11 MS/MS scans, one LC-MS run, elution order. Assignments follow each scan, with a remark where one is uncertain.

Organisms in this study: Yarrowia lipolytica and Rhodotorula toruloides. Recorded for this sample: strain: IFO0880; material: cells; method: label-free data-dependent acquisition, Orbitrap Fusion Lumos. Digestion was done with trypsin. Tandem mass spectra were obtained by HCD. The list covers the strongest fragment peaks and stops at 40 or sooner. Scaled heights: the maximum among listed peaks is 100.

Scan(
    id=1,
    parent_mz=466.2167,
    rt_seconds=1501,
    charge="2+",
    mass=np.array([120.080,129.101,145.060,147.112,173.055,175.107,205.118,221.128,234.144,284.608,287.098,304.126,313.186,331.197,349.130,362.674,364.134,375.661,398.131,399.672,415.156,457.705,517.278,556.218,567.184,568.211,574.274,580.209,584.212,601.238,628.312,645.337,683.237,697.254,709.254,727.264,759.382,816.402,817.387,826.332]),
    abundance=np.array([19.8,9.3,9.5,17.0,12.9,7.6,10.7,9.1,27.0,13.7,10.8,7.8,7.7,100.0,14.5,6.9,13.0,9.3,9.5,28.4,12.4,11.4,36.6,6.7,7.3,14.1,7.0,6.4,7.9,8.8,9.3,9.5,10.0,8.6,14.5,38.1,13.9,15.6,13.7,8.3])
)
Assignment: N[Deamidated]GNQWPSK (confidence 0.95)
Modifications: deamidation on N1
Mass error: -0.7 ppm
Order not fixed by the main ion series: none
Matched peaks:
* 147.11 = y1
* 234.14 = y2
* 331.20 = y3
* 517.28 = y4
* 645.34 = y5
* 759.38 = y6
* 816.40 = y7
* 173.06 = b2
* 287.10 = b3
* 415.16 = b4
* 601.24 = b5
* 129.10 = y1-H2O
* 313.19 = y3-H2O
* 628.31 = y5-NH3
* 398.13 = b4-NH3
* 584.21 = b5-NH3
* 145.06 = a2
* 457.71 = p-NH3++

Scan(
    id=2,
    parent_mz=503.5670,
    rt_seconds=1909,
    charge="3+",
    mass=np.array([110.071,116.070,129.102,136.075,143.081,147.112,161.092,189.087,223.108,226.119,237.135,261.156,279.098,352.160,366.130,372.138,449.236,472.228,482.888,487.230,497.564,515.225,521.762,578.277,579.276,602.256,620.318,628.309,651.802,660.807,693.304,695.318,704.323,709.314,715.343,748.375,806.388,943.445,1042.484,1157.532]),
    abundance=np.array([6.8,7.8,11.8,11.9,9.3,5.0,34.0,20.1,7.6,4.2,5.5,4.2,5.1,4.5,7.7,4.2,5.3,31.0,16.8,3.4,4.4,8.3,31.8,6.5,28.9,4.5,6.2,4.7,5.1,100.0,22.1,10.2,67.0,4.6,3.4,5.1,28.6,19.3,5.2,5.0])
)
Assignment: TSYDVHIDETSNK (confidence 0.99)
Modifications: none
Mass error: +0.1 ppm
Order not fixed by the main ion series: T10-S11
Matched peaks:
* 147.11 = y1
* 261.16 = y2
* 449.24 = y4
* 578.28 = y5
* 693.30 = y6
* 806.39 = y7
* 943.45 = y8
* 472.23 = y8++
* 521.76 = y9++
* 579.28 = y10++
* 660.81 = y11++
* 704.32 = y12++
* 189.09 = b2
* 129.10 = y1-H2O
* 651.80 = y11-H2O++
* 695.32 = y12-H2O++
* 161.09 = a2
* 497.56 = p-H2O+++
* 237.14 = VH internal
* 279.10 = YD internal
* 352.16 = DVH internal
* 366.13 = SYD internal
* 515.23 = YDVH internal
* 110.07 = imm H
* 136.08 = imm Y

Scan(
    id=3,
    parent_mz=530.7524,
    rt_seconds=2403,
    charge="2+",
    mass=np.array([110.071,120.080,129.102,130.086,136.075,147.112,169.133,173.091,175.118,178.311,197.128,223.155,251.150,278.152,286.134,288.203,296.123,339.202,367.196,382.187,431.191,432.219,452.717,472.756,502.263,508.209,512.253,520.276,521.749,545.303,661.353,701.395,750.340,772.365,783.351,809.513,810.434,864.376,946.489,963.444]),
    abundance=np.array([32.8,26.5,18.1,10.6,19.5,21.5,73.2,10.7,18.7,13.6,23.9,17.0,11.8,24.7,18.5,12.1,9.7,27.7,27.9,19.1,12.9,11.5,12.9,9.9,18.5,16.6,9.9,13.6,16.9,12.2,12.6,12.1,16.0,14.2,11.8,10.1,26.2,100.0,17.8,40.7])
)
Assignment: PVNDDIEMK (confidence 0.99)
Modifications: none
Mass error: -0.4 ppm
Order not fixed by the main ion series: I6-E7
Matched peaks:
* 147.11 = y1
* 278.15 = y2
* 520.28 = y4
* 750.34 = y6
* 864.38 = y7
* 963.44 = y8
* 197.13 = b2
* 783.35 = b7
* 129.10 = y1-H2O
* 130.09 = y1-NH3
* 502.26 = y4-H2O
* 169.13 = a2
* 521.75 = p-H2O++

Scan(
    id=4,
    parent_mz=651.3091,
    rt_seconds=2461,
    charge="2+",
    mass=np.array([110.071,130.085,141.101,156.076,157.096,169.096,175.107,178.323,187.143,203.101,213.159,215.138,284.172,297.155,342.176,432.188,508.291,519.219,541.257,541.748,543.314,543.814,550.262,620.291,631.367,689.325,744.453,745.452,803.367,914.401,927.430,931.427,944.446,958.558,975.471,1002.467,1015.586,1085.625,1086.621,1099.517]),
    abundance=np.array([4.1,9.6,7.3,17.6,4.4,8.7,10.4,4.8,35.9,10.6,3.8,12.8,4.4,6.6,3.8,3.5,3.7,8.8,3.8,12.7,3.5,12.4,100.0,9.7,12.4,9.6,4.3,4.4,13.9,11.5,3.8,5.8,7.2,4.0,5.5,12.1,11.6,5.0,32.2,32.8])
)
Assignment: TTPAQNGLSFEH (confidence 0.99)
Modifications: none
Mass error: -0.9 ppm
Order not fixed by the main ion series: G7-L8, F10-E11
Matched peaks:
* 156.08 = y1
* 432.19 = y3
* 519.22 = y4
* 689.33 = y6
* 803.37 = y7
* 931.43 = y8
* 1002.47 = y9
* 1099.52 = y10
* 550.26 = y10++
* 203.10 = b2
* 914.40 = y8-NH3
* 541.26 = y10-H2O++
* 541.75 = y10-NH3++
* 175.11 = a2
* 141.10 = PA-CO internal
* 169.10 = PA internal
* 297.16 = PAQ internal
* 110.07 = imm H

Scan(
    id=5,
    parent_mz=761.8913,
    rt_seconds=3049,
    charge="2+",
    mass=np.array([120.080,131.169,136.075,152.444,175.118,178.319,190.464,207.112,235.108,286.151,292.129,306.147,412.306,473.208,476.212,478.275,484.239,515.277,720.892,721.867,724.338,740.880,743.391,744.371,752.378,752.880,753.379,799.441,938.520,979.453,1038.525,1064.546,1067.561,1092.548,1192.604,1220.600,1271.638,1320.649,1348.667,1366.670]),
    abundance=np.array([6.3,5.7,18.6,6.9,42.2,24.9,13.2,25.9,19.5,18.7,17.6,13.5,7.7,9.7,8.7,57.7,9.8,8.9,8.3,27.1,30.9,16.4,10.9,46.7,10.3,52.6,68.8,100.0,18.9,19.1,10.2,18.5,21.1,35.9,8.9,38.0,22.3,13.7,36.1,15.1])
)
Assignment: AYGFERPSAIQQR (confidence 0.99)
Modifications: none
Mass error: -0.5 ppm
Order not fixed by the main ion series: A1-Y2, F4-E5, P7-A9
Matched peaks:
* 175.12 = y1
* 799.44 = y7
* 478.28 = y8++
* 235.11 = b2
* 292.13 = b3
* 724.34 = b6
* 979.45 = b9
* 1092.55 = b10
* 1220.60 = b11
* 1348.67 = b12
* 286.15 = y2-NH3
* 938.52 = y8-NH3
* 1067.56 = y9-NH3
* 1271.64 = y11-NH3
* 207.11 = a2
* 1064.55 = a10
* 1192.60 = a11
* 752.88 = p-H2O++
* 753.38 = p-NH3++
* 120.08 = imm F
* 136.08 = imm Y

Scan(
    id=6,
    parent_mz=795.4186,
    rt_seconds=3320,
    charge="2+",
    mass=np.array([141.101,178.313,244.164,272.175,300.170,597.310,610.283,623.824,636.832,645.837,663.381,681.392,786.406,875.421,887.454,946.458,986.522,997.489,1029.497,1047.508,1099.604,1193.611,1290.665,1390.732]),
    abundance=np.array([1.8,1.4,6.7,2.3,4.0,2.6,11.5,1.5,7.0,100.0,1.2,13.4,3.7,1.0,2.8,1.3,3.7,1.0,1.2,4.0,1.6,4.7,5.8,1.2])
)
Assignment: LWPPVNSDPPAATPK (confidence 0.90)
Modifications: none
Mass error: -1.4 ppm
Order not fixed by the main ion series: L1-W2, P4-V5, N6-D8, P9-T13, P14-K15
Matched peaks:
* 244.16 = y2
* 681.39 = y7
* 997.49 = y10
* 1193.61 = y12
* 597.31 = y12++
* 1290.67 = y13
* 645.84 = y13++
* 300.17 = b2
* 663.38 = y7-H2O
* 636.83 = y13-H2O++
* 272.18 = a2
* 786.41 = p-H2O++
* 610.28 = PPVNSD internal

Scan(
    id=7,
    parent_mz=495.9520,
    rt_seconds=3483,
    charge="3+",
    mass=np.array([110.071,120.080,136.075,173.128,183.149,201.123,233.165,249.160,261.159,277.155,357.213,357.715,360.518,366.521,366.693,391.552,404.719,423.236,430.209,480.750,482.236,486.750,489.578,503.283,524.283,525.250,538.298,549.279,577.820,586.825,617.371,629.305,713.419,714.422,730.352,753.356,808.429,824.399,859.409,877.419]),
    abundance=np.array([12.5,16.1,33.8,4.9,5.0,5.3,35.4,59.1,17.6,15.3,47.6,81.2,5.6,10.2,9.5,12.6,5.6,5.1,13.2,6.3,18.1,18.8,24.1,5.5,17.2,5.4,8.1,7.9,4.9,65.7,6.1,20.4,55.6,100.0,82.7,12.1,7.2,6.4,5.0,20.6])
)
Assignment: LSIPPVAPEGLQHK (confidence 0.55)
Matched peaks:
* 808.43 = y7
* 404.72 = y7++
* 538.30 = y10++
* 586.83 = y11++
* 391.55 = y11+++
* 201.12 = b2
* 577.82 = y11-H2O++
* 173.13 = a2
* 110.07 = imm H

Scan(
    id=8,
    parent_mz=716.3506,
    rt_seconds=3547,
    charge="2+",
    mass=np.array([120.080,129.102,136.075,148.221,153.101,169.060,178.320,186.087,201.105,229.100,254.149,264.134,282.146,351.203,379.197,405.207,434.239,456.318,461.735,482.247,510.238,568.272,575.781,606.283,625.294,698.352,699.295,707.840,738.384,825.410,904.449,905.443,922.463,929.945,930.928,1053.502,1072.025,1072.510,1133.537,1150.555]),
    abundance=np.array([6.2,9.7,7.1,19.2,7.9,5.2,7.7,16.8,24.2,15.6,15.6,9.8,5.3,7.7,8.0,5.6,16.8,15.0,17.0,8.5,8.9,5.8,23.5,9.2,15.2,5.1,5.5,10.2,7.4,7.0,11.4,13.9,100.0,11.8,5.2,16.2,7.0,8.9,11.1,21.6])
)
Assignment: GQ[Ammonia-loss]LPMPSIGYGSNK (confidence 0.55)
Matched peaks:
* 405.21 = y4
* 568.27 = y5
* 625.29 = y6
* 738.38 = y7
* 825.41 = y8
* 922.46 = y9
* 461.74 = y9++
* 1053.50 = y10
* 1150.56 = y11
* 575.78 = y11++
* 169.06 = b2
* 282.15 = b3
* 379.20 = b4
* 510.24 = b5
* 129.10 = y1-H2O
* 904.45 = y9-H2O
* 905.44 = y9-NH3
* 1133.54 = y11-NH3
* 264.13 = b3-H2O
* 254.15 = a3
* 351.20 = a4
* 482.25 = a5
* 707.84 = p-NH3++
* 201.11 = PM-CO internal
* 229.10 = PM internal
* 136.08 = imm Y

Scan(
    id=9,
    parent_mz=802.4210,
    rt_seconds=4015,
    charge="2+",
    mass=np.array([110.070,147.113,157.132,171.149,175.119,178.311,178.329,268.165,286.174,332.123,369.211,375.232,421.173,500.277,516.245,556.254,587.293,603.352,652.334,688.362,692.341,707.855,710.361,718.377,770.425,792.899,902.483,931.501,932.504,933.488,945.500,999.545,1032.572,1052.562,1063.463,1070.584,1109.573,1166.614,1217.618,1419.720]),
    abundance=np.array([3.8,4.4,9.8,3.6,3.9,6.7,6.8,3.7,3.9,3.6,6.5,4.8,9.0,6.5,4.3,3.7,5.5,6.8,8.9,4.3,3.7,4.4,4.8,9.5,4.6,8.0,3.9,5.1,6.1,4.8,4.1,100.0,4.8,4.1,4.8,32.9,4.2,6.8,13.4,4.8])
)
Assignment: AITTM[Oxidation]APALDIDSIR (confidence 0.99)
Modifications: oxidation on M5
Mass error: -0.8 ppm
Order not fixed by the main ion series: A1-I2, A8-L9, I11-D12, S13-I14
Matched peaks:
* 175.12 = y1
* 375.23 = y3
* 603.35 = y5
* 718.38 = y6
* 902.48 = y8
* 999.55 = y9
* 500.28 = y9++
* 1070.58 = y10
* 1217.62 = y11
* 1419.72 = y13
* 710.36 = y13++
* 286.17 = b3
* 1052.56 = y10-H2O
* 268.17 = b3-H2O
* 369.21 = b4-H2O
* 516.25 = b5-H2O
* 587.29 = b6-H2O
* 157.13 = a2
* 770.43 = p-CH4SO++
* 421.17 = TTM[Oxidation]A internal

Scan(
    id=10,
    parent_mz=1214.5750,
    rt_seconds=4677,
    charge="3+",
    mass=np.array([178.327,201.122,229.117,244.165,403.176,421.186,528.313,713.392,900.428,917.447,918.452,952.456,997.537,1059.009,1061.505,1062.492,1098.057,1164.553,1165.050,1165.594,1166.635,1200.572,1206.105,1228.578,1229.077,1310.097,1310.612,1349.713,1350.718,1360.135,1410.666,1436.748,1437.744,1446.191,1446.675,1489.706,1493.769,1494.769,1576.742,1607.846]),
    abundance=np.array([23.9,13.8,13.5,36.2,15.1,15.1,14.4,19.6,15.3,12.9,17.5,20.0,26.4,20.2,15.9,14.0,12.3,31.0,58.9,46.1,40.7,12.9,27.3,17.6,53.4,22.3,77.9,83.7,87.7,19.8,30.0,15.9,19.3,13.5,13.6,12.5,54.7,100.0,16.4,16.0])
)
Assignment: NLVYSSSATVYGAPDN[Deamidated]VPISESSPLRPESC[Nethylmaleimide]YGR (confidence 0.30)
Matched peaks:
* 1059.01 = y18++
* 1165.05 = y20++
* 1200.57 = y21++
* 1229.08 = y22++
* 1310.61 = y23++
* 1360.14 = y24++
* 1410.67 = y25++
* 1446.19 = y26++
* 1489.71 = y27++
* 1576.74 = y29++

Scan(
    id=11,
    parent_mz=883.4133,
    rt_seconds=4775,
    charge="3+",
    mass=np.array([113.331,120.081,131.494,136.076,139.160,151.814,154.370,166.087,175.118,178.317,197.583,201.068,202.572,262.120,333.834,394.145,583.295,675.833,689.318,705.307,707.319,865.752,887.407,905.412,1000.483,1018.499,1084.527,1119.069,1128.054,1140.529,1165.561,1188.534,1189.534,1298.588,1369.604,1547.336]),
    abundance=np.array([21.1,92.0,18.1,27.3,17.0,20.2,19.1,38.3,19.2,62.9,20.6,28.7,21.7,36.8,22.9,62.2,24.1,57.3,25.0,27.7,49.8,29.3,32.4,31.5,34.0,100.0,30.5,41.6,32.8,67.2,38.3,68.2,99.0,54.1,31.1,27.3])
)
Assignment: YFTHASPTLFNAGTPHPQLSSC[Nethylmaleimide]F (confidence 0.90)
Modifications: N-ethylmaleimide on C22
Mass error: +0.6 ppm
Order not fixed by the main ion series: Y1-S6, P7-T8, G13-T14, P15-S20
Matched peaks:
* 166.09 = y1
* 394.15 = y2
* 1140.53 = y9
* 1298.59 = y11
* 1369.60 = y12
* 707.32 = b6
* 905.41 = b8
* 1018.50 = b9
* 1165.56 = b10
* 583.30 = b10++
* 675.83 = b12++
* 1084.53 = b20++
* 1128.05 = b21++
* 887.41 = b8-H2O
* 1000.48 = b9-H2O
* 262.12 = FN internal
* 120.08 = imm F
* 136.08 = imm Y